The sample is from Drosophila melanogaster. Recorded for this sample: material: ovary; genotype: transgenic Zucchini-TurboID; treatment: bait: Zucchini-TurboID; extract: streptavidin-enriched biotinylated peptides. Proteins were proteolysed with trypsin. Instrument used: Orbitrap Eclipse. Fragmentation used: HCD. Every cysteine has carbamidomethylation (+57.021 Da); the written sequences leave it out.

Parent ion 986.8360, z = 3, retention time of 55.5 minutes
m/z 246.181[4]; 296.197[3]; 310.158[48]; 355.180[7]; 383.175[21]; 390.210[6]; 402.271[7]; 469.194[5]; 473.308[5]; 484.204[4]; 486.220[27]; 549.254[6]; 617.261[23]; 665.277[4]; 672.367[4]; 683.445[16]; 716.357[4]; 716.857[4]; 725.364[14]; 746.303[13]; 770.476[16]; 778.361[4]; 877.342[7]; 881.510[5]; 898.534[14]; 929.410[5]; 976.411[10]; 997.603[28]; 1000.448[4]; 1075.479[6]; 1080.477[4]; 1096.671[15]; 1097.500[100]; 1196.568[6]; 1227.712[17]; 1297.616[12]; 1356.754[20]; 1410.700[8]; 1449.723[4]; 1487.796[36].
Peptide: ETAEAYLGKTVTNAVITVPAYFNDSQR (high)
Molecular formula: C131H204N34O44 | Calculated mass: 2957.4771 Da | Precursor mass error: +3.1 ppm | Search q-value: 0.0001 | Species: Drosophila melanogaster | Residues whose order the peaks leave open: E1-Y6, G8-A14, Y21-D24, S25-R27
Annotated peaks:
390.210	y3
929.410	y7
1000.448	y8
1097.500	y9
549.254	y9^2
1196.568	y10
1297.616	y11
1410.700	y12
665.277	b6
778.361	b7
1449.723	b14
725.364	b14^2
1080.477	y9-NH3
484.204	b5-H2O
716.357	b14-H2O^2
716.857	b14-NH3^2